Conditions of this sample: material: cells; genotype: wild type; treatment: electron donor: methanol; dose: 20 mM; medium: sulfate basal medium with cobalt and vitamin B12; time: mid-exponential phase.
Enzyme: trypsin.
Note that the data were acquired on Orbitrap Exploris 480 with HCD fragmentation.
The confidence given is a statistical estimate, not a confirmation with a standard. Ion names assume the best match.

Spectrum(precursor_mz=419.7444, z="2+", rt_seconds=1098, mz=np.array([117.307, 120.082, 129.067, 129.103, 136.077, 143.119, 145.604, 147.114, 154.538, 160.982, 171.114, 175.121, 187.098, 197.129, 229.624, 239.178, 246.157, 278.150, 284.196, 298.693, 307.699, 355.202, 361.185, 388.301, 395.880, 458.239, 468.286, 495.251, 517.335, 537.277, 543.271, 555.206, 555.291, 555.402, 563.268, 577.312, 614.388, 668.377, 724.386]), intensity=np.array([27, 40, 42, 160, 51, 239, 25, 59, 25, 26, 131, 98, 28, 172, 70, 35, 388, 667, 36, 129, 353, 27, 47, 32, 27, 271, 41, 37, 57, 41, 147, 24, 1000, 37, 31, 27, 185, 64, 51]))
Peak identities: y1 (175.121), y2 (246.157), y3 (361.185), y4 (458.239), y4^2 (229.624), y5 (555.291), y5^2 (278.150), y6 (668.377), b2 (171.114), b3 (284.196), y5-H2O (537.277), a2 (143.119)
ID: GLIPPDAR - secure, 99%
Modified residues: none; Molecular formula: C37H63N11O11; Calculated mass: 837.4709 Da; Share of listed intensity explained: 62%; Protein: Chemotaxis protein CheA (C3Y92_01645, A0A4V0YQE4); Residues: 508-515; Stretches of unproven order: G1-L2